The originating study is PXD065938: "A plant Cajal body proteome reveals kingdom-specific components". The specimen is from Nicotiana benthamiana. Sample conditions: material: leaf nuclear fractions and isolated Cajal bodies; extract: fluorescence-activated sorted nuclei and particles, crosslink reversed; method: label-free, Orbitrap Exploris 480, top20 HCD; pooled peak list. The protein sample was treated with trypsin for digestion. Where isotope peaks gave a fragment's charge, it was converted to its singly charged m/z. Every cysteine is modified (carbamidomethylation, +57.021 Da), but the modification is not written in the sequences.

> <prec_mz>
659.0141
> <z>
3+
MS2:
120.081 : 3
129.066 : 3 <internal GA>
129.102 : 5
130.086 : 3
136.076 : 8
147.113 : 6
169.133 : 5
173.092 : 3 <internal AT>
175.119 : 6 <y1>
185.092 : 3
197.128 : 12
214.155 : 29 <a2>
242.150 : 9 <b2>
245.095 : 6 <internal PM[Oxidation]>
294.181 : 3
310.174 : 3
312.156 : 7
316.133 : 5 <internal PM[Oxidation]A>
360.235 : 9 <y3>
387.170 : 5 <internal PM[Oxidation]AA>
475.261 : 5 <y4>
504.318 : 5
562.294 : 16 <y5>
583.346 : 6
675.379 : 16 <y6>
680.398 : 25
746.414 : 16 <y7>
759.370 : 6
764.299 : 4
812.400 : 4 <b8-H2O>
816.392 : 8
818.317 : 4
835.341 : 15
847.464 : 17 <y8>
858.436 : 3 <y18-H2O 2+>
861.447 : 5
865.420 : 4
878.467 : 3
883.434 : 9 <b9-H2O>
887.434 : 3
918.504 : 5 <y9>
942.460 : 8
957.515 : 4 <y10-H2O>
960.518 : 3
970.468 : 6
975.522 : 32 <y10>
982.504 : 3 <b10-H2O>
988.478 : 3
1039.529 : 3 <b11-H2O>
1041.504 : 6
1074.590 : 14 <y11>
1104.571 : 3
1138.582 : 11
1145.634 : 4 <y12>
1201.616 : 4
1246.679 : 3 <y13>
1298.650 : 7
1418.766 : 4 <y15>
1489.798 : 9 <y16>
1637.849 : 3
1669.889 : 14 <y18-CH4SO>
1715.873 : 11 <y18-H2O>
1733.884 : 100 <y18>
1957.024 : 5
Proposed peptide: QIPM[Oxidation]AATTAVGATALSN[Deamidated]GKR
Certainty: 0.95
Could also be: n/a
Elemental formula: C82H143N25O29S
Theoretical neutral mass: 1974.0204 Da
Residues whose order the peaks leave open: Q1-I2, P3-M4, A6-T7, G18-K19